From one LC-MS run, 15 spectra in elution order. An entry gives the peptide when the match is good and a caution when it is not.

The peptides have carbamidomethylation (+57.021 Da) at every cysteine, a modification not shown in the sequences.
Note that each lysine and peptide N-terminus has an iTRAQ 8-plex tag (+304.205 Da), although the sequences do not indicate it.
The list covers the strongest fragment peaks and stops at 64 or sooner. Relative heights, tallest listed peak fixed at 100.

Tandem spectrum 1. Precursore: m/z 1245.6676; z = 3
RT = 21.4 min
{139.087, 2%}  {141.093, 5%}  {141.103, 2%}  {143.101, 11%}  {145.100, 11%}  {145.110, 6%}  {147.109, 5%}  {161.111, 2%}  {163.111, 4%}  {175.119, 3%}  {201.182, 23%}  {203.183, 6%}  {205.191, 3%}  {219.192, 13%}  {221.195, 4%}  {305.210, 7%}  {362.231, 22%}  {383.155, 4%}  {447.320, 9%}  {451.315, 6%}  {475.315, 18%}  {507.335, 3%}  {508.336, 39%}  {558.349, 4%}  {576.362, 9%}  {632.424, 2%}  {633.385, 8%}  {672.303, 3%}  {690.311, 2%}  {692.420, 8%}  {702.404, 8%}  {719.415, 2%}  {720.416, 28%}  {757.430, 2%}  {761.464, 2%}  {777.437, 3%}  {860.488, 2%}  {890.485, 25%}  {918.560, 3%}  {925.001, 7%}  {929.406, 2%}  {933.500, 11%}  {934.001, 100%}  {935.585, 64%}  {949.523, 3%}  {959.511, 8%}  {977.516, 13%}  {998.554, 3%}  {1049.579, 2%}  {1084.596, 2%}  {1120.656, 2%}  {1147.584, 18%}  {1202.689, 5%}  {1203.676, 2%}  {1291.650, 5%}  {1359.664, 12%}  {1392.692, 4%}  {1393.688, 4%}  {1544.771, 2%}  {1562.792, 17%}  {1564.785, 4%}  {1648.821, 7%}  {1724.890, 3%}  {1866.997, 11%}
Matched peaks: b11(2+) isotope 934.001 | b11(2+) 933.500 | intact tag 305.210 | b11-NH3(2+) 925.001 | y1 451.315
Peptide: PKNENPVDYTVQIPPSTTYAITPM(ox)K picked at isotope +2, probability 0.15; or ITAFVPNDGCLNFIEENDEVLVAGFGRK picked at isotope +2, probability 0.10
The fragments do not clearly separate these candidates.

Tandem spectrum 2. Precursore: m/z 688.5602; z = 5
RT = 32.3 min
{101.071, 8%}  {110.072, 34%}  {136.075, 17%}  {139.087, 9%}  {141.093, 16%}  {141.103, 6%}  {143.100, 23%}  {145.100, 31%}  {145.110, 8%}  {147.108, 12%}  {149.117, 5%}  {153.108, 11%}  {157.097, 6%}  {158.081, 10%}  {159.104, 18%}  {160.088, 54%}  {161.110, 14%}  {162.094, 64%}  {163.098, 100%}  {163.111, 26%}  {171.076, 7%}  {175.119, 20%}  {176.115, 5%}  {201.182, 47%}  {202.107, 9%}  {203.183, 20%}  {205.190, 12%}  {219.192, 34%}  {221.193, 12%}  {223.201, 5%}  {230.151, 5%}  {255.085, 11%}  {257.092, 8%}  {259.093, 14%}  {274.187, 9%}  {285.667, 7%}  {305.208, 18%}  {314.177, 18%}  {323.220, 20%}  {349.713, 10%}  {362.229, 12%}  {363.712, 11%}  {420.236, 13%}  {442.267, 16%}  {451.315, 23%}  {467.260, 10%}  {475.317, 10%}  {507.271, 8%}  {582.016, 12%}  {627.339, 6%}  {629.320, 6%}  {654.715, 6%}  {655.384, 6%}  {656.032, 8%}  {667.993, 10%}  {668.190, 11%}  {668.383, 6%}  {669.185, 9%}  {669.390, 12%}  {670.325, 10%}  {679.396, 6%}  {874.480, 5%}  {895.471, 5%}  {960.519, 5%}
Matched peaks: no assignments
Peptide: no confident match

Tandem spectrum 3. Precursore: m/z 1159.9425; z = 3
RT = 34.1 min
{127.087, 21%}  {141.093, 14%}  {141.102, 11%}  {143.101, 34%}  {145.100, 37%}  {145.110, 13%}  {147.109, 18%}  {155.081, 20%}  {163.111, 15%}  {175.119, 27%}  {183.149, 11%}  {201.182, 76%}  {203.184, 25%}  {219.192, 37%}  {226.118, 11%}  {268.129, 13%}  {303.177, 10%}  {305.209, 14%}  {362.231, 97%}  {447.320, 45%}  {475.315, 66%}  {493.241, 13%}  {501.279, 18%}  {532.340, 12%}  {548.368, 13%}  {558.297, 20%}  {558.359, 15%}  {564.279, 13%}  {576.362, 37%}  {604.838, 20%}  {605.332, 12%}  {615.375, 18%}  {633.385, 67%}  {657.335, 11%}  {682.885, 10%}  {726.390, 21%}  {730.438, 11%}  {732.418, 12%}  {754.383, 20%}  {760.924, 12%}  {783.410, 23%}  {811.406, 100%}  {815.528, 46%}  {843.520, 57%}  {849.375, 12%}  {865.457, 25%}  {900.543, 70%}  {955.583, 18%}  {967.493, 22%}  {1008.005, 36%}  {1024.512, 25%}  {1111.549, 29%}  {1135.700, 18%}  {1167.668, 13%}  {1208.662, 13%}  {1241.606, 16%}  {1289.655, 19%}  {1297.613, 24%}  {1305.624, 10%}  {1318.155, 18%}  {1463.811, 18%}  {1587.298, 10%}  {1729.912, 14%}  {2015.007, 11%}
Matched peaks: b1 362.231 | b7 900.543 | b4 633.385 | b2 475.315 | b6 843.520 | a6 815.528 | a2 447.320 | b3 576.362 | y19(2+) 1008.005 | y13 1111.549 | y1 175.119 | y12 1024.512 | y16(2+) 865.457 | y15 1297.613 | y9 783.410 | y11 967.493 | int. GP-CO 127.087 | y8 726.390 | int. GP 155.081 | y6 558.297 | y26(2+) 1289.655 | b14 1463.811 | b4-H2O 615.375 | y5 501.279 | y27(2+) 1318.155 | b3-H2O 558.359 | y16 1729.912 | int. GPP(ox) 268.129 | int. PP(ox)GPAG 493.241 | b10 1167.668 | a3 548.368 | y19 2015.007 | b5 730.438 | int. GPA 226.118 | y3 303.177
Peptide: GLTGPIGPP(ox)GPAGAP(ox)GDKGESGPSGPAGPTGAR, probability 0.70

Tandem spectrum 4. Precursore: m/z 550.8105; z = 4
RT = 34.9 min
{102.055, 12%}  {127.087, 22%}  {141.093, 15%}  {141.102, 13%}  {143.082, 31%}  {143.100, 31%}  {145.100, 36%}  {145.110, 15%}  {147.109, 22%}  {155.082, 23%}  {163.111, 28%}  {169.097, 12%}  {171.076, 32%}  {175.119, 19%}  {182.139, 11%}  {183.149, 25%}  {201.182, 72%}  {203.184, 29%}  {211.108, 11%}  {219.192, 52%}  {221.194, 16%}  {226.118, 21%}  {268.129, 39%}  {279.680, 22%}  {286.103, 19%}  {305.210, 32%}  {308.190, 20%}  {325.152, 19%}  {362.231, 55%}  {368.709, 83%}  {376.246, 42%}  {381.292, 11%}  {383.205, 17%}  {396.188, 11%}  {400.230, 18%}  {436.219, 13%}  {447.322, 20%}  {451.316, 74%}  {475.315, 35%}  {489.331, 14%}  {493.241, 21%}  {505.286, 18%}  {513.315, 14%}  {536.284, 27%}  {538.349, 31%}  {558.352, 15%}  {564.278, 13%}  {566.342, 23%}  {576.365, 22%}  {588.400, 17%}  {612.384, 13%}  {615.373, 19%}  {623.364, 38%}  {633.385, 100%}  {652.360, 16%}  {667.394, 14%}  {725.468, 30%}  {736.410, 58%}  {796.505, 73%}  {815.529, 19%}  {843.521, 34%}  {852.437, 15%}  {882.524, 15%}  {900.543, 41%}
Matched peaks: b4 633.385 | y1 451.316 | b1 362.231 | b7 900.543 | b2 475.315 | b6 843.521 | intact tag 305.210 | b3 576.365 | int. GPA 226.118 | a2 447.322 | a6 815.529 | b4-H2O 615.373 | b7-H2O 882.524 | b3-H2O 558.352 | Imm-E 102.055
Peptide: GLTGPIGPPGPAGAN(deam)GEK picked at isotope +1, probability 0.80

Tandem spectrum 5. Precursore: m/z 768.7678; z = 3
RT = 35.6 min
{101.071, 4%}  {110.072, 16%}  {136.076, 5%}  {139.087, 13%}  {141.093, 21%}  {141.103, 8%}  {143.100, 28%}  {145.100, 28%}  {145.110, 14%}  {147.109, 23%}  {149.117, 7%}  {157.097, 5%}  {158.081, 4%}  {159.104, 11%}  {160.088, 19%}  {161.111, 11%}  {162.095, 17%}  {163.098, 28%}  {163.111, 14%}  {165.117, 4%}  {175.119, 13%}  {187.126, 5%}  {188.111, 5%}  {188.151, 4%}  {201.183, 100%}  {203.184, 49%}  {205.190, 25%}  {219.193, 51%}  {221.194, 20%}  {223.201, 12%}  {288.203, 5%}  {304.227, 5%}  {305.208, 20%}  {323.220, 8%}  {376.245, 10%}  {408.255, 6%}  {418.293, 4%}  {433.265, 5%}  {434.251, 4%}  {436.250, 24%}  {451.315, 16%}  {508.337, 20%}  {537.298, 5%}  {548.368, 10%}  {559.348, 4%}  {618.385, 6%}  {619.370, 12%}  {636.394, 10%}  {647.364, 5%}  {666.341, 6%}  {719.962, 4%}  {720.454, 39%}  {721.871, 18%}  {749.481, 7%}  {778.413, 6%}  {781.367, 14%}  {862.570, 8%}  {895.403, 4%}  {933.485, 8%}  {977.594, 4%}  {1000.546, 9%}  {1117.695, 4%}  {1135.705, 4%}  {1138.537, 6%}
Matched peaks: b1 436.250 | intact tag 305.208 | y2 508.337 | b7(2+) 721.871 | y1 451.315 | b4 781.367 | y3-NH3 619.370 | y3 636.394 | y5 862.570 | y4 749.481 | b8(2+) 778.413 | a1 408.255 | y3-H2O 618.385 | b3 666.341 | b2 537.298 | Imm-Q 101.071 | b5 895.403 | y6 977.594
Peptide: MTEDNKDLIQGK, probability 0.99
Modified residues: only the fixed ones
Formula: C78[13C]21H170N25[15N]3O31S
Theoretical neutral mass: 2303.2923 Da
Peptide ends: one end was not made by the enzyme
Residues whose order the peaks leave open: none

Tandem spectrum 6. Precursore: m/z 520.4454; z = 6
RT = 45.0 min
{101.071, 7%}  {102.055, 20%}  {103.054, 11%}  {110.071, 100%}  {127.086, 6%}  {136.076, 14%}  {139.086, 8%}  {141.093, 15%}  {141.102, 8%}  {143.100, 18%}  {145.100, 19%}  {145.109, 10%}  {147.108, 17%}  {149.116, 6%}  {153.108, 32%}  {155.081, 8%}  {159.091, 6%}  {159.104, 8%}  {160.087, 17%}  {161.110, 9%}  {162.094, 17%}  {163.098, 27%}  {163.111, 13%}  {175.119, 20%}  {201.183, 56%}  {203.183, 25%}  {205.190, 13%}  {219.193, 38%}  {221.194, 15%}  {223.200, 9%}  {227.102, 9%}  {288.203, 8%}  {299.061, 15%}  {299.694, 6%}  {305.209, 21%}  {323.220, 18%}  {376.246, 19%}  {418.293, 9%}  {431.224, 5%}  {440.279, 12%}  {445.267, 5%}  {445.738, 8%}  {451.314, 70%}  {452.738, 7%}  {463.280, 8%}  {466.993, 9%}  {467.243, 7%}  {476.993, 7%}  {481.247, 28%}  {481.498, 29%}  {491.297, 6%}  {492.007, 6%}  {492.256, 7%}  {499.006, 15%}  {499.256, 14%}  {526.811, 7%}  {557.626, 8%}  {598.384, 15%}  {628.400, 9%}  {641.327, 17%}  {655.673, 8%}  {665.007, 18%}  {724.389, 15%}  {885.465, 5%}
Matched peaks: Imm-H 110.071 | y1 451.314 | intact tag 305.209 | Imm-E 102.055 | b1 376.246 | b13(3+) 665.007 | b12(3+) 641.327 | y2 598.384 | b4 724.389 | b2 463.280 | b9(3+) 557.626 | y2(2+) 299.694 | b5(2+) 431.224 | b2-H2O 445.267
Peptide: ASFNHFDKDHGGALGPEEFK picked at isotope +2, probability 0.90
Modified residues: only the fixed ones
Formula: C120[13C]21H211N36[15N]3O40
Theoretical neutral mass: 3114.6291 Da
Residues whose order the peaks leave open: F3-N4, F6-D9, H10-G12, L14-E18

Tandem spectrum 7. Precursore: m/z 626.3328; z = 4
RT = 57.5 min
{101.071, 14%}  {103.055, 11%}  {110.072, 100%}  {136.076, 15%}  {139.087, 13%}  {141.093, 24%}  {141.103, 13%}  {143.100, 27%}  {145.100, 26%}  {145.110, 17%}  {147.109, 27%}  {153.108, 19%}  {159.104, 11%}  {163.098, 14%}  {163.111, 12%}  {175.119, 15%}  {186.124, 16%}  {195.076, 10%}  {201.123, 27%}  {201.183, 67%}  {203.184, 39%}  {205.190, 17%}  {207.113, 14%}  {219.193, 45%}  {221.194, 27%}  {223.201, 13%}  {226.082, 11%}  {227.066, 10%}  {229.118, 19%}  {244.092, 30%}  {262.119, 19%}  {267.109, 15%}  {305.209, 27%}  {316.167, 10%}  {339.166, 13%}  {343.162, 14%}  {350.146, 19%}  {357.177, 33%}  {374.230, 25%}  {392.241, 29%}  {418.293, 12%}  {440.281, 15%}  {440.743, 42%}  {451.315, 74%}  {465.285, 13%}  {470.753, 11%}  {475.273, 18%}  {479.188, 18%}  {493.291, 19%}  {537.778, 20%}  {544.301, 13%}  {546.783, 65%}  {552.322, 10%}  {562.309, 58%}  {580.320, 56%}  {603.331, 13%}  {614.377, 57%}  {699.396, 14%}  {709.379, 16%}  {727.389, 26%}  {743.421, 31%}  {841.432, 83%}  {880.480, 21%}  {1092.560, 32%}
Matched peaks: Imm-H 110.072 | b5 841.432 | y1 451.315 | y6(2+) 546.783 | b3-H2O 562.309 | y2 614.377 | b3 580.320 | y4(2+) 440.743 | int. QDL 357.177 | y6 1092.560 | y3 743.421 | int. QD 244.092 | b1 392.241 | intact tag 305.209 | int. DL-CO 201.123 | b4 727.389 | y4 880.480 | y6-H2O(2+) 537.778 | int. DL 229.118 | int. FN 262.119 | b2 493.291 | int. PDH 350.146 | int. PDHE 479.188 | b4-H2O 709.379 | int. HE 267.109 | Imm-Y 136.076 | a4 699.396 | Imm-Q 101.071 | int. VQD 343.162 | a3 552.322
Peptide: STSFNVQDLLPDHEYK picked at isotope +1, probability 0.98
Modified residues: only the fixed ones
Formula: C98[13C]14H173N27[15N]2O35
Theoretical neutral mass: 2500.3059 Da
Residues whose order the peaks leave open: V6-L10, P11-D12

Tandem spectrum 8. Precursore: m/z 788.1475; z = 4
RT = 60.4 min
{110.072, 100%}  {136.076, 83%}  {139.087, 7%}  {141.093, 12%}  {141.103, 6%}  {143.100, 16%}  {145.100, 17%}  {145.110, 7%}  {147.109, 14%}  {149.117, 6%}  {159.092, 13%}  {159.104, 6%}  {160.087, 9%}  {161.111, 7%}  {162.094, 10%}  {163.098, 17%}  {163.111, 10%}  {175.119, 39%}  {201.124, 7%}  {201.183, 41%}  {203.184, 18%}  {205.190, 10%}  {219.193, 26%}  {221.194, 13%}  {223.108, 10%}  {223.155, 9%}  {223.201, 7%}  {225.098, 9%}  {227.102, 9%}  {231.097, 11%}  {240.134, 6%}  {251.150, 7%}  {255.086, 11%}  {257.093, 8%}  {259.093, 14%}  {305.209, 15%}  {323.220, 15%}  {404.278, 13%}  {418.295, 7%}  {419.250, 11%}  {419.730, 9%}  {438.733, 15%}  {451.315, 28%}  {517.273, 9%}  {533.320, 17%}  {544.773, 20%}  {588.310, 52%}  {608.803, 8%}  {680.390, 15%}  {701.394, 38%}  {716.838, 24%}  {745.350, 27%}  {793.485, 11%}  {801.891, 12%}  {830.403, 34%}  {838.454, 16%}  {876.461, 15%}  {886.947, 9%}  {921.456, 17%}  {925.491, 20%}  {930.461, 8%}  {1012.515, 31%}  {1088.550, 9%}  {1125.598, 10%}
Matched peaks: Imm-H 110.072 | Imm-Y 136.076 | y5 588.310 | y1 175.119 | y6 701.394 | b12(2+) 830.403 | y9 1012.515 | b10(2+) 745.350 | b9(2+) 716.838 | b6(2+) 544.773 | y8 925.491 | b14-H2O(2+) 921.456 | y7 838.454 | b4 876.461 | b4(2+) 438.733 | Imm-W 159.092 | b11(2+) 801.891 | b1 419.250 | y10 1125.598 | int. SH 225.098 | y4 517.273 | b6 1088.550 | y7(2+) 419.730 | int. HI-CO 223.155 | b13(2+) 886.947 | b14(2+) 930.461 | b7(2+) 608.803 | int. HI 251.150 | int. LS 201.124
Peptide: NWRDPDQTDGLGLSYLSSHIANVER picked at isotope +2, probability 0.99
Modified residues: only the fixed ones
Formula: C129[13C]7H211N40[15N]O45
Theoretical neutral mass: 3146.5688 Da
Residues whose order the peaks leave open: W2-D4, P5-D6, T8-D9, N22-E24

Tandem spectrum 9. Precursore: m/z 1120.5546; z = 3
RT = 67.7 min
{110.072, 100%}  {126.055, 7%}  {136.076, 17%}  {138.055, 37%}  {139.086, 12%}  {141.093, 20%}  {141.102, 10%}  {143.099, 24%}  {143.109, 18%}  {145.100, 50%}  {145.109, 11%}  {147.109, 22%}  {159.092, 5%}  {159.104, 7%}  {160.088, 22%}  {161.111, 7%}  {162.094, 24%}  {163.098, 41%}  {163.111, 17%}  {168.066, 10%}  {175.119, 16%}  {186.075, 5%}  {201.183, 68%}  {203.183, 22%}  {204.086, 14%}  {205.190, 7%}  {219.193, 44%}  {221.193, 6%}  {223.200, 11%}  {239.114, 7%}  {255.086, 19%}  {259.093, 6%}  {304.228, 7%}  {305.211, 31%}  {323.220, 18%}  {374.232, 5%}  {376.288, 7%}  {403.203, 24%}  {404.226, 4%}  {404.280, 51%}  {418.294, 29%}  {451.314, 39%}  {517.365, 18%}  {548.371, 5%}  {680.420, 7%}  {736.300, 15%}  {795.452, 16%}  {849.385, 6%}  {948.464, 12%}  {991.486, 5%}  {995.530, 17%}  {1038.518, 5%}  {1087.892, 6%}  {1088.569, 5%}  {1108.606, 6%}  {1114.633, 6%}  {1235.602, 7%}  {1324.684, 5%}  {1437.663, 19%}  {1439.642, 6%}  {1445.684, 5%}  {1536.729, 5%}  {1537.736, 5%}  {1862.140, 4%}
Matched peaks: Imm-H 110.072 | b1 404.280 | intact tag 305.211 | y3 403.203 | y13 1437.663 | b2 517.365 | Imm-Y 136.076 | b6 995.530 | y1 175.119 | b4 795.452 | y6 736.300 | b3 680.420 | y11 1235.602 | a1 376.288 | b7 1108.606 | y7 849.385 | y14 isotope 1537.736 | y14 1536.729
Peptide: VLYDAELSQMQTHVSDTSVVLSMDNNR picked at isotope +3, probability 0.90; or VLYDAELSQ(deam)MQTHVSDTSVVLSMDNNR picked at isotope +2, probability 0.10
The extra dalton could be deamidation or an isotope peak.
Modified residues: only the fixed ones
Formula: C134[13C]7H230N39[15N]O50S2
Theoretical neutral mass: 3355.6331 Da
Residues whose order the peaks leave open: A5-E6, S8-H13, S15-D16, T17-V20, S22-D24

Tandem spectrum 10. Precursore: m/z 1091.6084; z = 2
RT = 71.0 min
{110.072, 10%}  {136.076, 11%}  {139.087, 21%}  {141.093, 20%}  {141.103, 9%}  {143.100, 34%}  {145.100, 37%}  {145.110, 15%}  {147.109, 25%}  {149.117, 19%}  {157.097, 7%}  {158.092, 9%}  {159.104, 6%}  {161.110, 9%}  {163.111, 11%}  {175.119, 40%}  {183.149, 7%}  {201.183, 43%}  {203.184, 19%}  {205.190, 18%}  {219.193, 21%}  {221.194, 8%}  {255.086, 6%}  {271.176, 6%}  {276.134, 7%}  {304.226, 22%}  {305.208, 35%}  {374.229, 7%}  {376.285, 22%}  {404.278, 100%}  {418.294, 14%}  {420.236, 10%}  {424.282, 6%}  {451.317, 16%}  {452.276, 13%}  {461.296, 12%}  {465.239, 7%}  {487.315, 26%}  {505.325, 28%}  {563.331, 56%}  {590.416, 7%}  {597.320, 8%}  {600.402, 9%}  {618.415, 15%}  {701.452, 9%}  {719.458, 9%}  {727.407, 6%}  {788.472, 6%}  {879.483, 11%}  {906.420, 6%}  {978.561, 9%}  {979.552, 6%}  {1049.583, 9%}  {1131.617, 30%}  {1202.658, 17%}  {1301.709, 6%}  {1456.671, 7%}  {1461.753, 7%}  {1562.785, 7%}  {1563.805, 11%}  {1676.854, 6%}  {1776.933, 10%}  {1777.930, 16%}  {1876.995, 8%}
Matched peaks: b1 404.278 | y4 563.331 | y1 175.119 | y10 1131.617 | b2 505.325 | b2-H2O 487.315 | a1 376.285 | y11 1202.658 | y16 isotope 1777.930 | b3 618.415 | b5 879.483 | y16 1776.933 | b4-H2O 701.452 | b7 1049.583 | y1-NH3 158.092 | b3-H2O 600.402 | b4 719.458 | b6 978.561 | int. FQ 276.134 | a3 590.416 | y13 1461.753 | int. GV 157.097 | y14 1562.785 | y12 1301.709 | y2-NH3 271.176
Peptide: VTLTCVAPLSGVDFQLR picked at isotope +2, probability 0.99
Modified residues: only the fixed ones
Formula: C90[13C]7H162N25[15N]O28S
Theoretical neutral mass: 2179.1978 Da
Residues whose order the peaks leave open: P8-D13, F14-L16

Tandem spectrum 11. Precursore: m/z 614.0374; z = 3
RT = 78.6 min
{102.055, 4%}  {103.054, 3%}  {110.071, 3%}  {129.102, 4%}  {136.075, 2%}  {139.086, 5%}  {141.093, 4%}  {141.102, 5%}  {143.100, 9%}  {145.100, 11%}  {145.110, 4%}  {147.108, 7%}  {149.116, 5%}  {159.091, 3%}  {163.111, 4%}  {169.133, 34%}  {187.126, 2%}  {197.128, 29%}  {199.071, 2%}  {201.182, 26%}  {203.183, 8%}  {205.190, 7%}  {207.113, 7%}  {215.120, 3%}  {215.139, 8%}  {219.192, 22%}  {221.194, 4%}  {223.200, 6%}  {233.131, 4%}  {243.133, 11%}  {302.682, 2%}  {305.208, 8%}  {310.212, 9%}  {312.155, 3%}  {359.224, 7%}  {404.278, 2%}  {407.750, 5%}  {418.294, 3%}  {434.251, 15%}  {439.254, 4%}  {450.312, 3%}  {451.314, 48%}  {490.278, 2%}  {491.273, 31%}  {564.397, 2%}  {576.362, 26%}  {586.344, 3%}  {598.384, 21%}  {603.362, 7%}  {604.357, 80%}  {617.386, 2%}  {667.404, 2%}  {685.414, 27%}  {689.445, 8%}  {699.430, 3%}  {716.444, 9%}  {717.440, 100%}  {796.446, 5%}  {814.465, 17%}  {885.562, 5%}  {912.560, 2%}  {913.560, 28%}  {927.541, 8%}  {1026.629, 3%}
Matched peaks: b4 717.440 | b3 604.357 | y1 451.314 | int. PV-CO 169.133 | b2 491.273 | int. PV 197.128 | b6 913.560 | y3 685.414 | a3 576.362 | y2 598.384 | y4 814.465 | b1 434.251 | int. LE 243.133 | int. LPV 310.212 | a4 689.445 | int. LE-CO 215.139 | y5 927.541 | intact tag 305.208 | y4-H2O 796.446 | a6 885.562 | Imm-E 102.055 | int. PVLE 439.254 | b4-H2O 699.430 | b3-H2O 586.344 | y3-H2O 667.404
Peptide: Q(deam)GLLPVLESFK, probability 0.99
Modified residues: deamidation on Q1
Formula: C72[13C]14H142N18[15N]2O23
Theoretical neutral mass: 1839.0967 Da
Residues whose order the peaks leave open: P5-V6

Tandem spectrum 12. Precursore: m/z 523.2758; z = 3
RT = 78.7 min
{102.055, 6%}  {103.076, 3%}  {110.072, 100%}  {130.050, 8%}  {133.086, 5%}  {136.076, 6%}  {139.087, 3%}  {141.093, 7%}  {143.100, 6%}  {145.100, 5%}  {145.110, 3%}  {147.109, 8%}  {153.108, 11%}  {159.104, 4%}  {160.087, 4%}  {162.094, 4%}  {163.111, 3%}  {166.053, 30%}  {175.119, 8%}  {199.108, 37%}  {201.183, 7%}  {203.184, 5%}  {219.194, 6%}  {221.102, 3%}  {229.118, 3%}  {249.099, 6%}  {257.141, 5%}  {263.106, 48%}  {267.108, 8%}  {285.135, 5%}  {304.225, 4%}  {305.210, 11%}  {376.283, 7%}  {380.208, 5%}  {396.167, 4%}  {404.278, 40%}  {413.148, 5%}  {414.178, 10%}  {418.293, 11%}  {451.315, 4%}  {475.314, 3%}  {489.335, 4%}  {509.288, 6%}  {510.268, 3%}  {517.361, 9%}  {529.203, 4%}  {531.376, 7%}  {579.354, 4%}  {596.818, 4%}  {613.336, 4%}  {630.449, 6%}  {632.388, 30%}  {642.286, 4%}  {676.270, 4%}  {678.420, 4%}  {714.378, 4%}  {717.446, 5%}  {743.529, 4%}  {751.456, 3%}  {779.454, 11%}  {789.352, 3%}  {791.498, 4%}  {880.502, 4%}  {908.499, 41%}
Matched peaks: Imm-H 110.072 | y2 263.106 | b5 908.499 | b1 404.278 | y2-CH4SO 199.108 | y1 166.053 | b3 632.388 | intact tag 305.210 | b4 779.454 | b2 517.361 | int. EH 267.108 | a1 376.283 | Imm-E 102.055 | int. EH-H2O 249.099 | a5 880.502 | int. DFEH 529.203 | b7(2+) 596.818 | a4 751.456 | y6 789.352 | int. LD 229.118
Peptide: VLDFEHFLPM(ox), probability 0.95
Modified residues: oxidation on M10
Formula: C67[13C]7H110N15[15N]O19S
Theoretical neutral mass: 1566.8059 Da
Peptide ends: one end was not made by the enzyme
Residues whose order the peaks leave open: H6-F7

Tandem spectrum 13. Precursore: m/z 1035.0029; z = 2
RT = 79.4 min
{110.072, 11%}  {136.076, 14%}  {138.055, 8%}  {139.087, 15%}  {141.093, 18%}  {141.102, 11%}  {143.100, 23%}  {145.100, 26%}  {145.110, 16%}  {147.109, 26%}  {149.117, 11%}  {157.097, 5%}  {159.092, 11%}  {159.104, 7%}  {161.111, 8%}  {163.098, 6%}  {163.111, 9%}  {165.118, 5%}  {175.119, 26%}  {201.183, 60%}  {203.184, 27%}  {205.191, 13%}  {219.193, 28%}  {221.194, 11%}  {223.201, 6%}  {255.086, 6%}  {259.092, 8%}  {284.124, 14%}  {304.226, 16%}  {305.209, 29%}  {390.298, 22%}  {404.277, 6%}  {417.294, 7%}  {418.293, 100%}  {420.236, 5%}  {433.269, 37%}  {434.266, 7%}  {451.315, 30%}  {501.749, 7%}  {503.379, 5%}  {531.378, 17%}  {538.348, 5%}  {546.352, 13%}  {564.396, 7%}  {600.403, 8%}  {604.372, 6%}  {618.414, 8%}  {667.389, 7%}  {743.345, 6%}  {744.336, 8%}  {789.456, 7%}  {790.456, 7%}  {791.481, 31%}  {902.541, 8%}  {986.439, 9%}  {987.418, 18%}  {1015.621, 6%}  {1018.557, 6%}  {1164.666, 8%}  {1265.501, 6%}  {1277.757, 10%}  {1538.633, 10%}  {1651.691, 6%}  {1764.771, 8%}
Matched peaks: b1 418.293 | intact tag 305.209 | y1 175.119 | a1 390.298 | y8 987.418 | b2 531.378 | Imm-Y 136.076 | Imm-W 159.092 | y12 1538.633 | b3-H2O 600.403 | b3 618.414 | y13 1651.691 | y6 743.345 | y10 1265.501 | a2 503.379
Peptide: LISWYDN(deam)EFGYSNR, probability 0.45; or LISWYDNEFGYSN(deam)R, probability 0.45
The site of the modification is ambiguous.

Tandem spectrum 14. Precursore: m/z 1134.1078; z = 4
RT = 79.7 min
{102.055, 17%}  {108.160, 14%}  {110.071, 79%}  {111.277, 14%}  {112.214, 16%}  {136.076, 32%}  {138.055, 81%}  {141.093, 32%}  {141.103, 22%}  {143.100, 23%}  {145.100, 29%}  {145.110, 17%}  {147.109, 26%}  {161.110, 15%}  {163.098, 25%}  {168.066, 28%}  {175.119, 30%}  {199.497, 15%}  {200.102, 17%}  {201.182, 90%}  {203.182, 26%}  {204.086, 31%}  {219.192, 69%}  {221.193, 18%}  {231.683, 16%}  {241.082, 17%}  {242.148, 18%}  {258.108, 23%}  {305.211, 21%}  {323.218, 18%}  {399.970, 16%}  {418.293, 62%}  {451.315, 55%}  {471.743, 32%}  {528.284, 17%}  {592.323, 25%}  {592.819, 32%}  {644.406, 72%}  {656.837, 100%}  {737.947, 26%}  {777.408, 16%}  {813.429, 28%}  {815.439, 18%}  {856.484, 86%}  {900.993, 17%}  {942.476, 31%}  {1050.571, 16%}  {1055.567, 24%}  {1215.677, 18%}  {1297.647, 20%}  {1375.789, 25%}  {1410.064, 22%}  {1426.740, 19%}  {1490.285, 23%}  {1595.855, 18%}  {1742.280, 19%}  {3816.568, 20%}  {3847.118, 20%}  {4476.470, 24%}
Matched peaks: b8(2+) 656.837 | y8 856.484 | Imm-H 110.071 | y6 644.406 | b1 418.293 | b5(2+) 471.743 | b5 942.476 | y1 175.119 | b4 813.429 | y11(2+) 737.947 | b7(2+) 592.323 | b6 1055.567 | intact tag 305.211 | b6(2+) 528.284 | Imm-E 102.055 | b10(2+) 777.408
Peptide: LHEEEIQELQAQIQEQHVQIDVDVSKPDLTAALR picked at isotope +2, probability 0.50; or LHEEEIQELQAQIQEQHVQ(deam)IDVDVSKPDLTAALR picked at isotope +1, probability 0.10; or LHEEEIQELQAQIQEQ(deam)HVQIDVDVSKPDLTAALR picked at isotope +1, probability 0.10; or LHEEEIQELQAQ(deam)IQEQHVQIDVDVSKPDLTAALR picked at isotope +1, probability 0.10
The extra dalton could be deamidation or an isotope peak.

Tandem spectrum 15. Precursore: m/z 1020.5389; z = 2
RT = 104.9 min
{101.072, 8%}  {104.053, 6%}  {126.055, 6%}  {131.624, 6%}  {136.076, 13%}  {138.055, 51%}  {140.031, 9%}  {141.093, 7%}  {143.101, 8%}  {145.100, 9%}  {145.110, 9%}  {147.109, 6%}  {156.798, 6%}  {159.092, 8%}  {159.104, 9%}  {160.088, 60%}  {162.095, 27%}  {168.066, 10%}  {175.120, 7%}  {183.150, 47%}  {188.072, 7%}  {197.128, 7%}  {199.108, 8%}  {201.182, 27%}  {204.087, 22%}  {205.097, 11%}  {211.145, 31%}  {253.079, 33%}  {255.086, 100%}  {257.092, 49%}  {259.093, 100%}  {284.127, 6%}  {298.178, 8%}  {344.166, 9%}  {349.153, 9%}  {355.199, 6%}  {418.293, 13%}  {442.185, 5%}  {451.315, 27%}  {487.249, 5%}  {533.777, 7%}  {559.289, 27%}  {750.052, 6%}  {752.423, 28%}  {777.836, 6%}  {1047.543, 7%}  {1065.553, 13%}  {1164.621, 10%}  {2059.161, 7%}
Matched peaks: b4 752.423 | y5 559.289 | b7 1065.553 | Imm-Y 136.076 | b1 418.293 | y1 205.097 | b8 1164.621 | y3 349.153 | Imm-W 159.092 | b7-H2O 1047.543
Peptide: IGYNPDTVAFVPISGW, probability 0.90
Modified residues: only the fixed ones
Formula: C90[13C]7H142N21[15N]O26
Theoretical neutral mass: 2039.0671 Da
Peptide ends: one end was not made by the enzyme
Residues whose order the peaks leave open: G2-N4, P5-T7, A9-V11, P12-I13, S14-G15

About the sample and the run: The origin of the sample is Homo sapiens. Recorded for this sample: material: uterosacral ligament connective tissue. Digestion protease: trypsin. The instrument in this experiment was Q Exactive.